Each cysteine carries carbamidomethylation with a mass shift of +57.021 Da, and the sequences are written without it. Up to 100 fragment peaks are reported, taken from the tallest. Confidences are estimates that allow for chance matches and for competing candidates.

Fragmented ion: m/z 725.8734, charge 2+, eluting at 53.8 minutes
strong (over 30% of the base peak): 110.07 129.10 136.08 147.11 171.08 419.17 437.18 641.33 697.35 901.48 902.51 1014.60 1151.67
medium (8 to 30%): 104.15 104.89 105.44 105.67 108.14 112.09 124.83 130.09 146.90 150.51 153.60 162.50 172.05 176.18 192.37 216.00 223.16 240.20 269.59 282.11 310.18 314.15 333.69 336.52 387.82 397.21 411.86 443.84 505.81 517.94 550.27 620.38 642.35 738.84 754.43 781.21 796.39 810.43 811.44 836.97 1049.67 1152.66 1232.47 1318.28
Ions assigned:
m/z 147.11: y1
m/z 310.18: y2
m/z 397.21: y3
m/z 641.33: y5
m/z 901.48: y7
m/z 437.18: b3
m/z 550.27: b4
m/z 129.10: y1-18
m/z 130.09: y1-17
m/z 282.11: b2-18
m/z 419.17: b3-18
m/z 110.07: imm. H
m/z 136.08: imm. Y
Assignment: (ac)-EQHLFLPFSYK
Chance of being right: 99%
Could also be: none
Mods: acetylation on the N-terminus; Molecular formula: C71H99N15O18; Theoretical neutral mass: 1449.7293 Da; Intensity explained: 43%; Bond coverage: 6 of 10; Observed mass: 1449.732 Da; Residues whose order the peaks leave open: E1-H3, F5-L6, P7-F8

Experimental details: Biological source: Homo sapiens. Peptides were generated by digestion with trypsin. Fragmentation technique: HCD.